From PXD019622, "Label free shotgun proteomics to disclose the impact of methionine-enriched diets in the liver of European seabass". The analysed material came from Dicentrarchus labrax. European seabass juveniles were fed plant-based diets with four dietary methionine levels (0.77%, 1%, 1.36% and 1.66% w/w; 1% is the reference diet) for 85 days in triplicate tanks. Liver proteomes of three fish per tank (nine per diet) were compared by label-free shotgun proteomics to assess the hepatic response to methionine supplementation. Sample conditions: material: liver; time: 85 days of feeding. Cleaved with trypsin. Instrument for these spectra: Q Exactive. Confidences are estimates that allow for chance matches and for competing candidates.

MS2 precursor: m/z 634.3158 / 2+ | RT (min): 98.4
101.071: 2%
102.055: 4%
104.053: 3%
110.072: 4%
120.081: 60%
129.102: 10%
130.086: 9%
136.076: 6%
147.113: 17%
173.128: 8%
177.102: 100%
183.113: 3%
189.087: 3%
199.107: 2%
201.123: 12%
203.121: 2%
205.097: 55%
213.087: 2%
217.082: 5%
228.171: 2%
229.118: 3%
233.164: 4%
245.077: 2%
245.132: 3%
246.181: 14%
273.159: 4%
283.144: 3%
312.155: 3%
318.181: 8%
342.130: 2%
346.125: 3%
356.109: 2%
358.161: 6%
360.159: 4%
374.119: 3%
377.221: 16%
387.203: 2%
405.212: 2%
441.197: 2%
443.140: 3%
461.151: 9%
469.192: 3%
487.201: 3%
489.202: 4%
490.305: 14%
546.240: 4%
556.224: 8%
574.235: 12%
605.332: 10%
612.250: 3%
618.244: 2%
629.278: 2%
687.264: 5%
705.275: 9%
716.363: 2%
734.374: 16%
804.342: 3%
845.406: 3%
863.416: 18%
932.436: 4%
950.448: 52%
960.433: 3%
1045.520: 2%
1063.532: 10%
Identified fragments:
- 102.055: immonium E
- 104.053: immonium M
- 120.081: immonium F
- 129.102: y1-H2O
- 130.086: y1-NH3
- 147.113: y1
- 173.128: int. LS-CO
- 177.102: a2
- 183.113: int. LS-H2O
- 189.087: int. SE-CO
- 201.123: int. LS
- 205.097: b2
- 217.082: int. SE
- 228.171: y2-H2O
- 229.118: int. DL
- 245.077: int. ED
- 245.132: int. LM
- 246.181: y2
- 318.181: b3
- 346.125: int. SEE
- 356.109: int. EED-H2O
- 358.161: int. EDL
- 360.159: int. DLM
- 374.119: int. EED
- 377.221: y3
- 387.203: b4-H2O
- 405.212: b4
- 461.151: int. SEED
- 487.201: int. EEDL
- 489.202: int. EDLM
- 490.305: y4
- 605.332: y5
- 716.363: y6-H2O
- 734.374: y6
- 845.406: y7-H2O
- 863.416: y7
- 932.436: y8-H2O
- 950.448: y8
- 1045.520: y9-H2O
- 1063.532: y9
Potential peptides:
- GFLSEEDLMVK (very strong, 99%)
PTMs: none
Elemental formula: C56H90N12O19S
Monoisotopic mass: 1266.6166 Da
Protein: Cystathionine beta-synthase (LOC127378551, A0A8C4F3S7)
Organism: Dicentrarchus labrax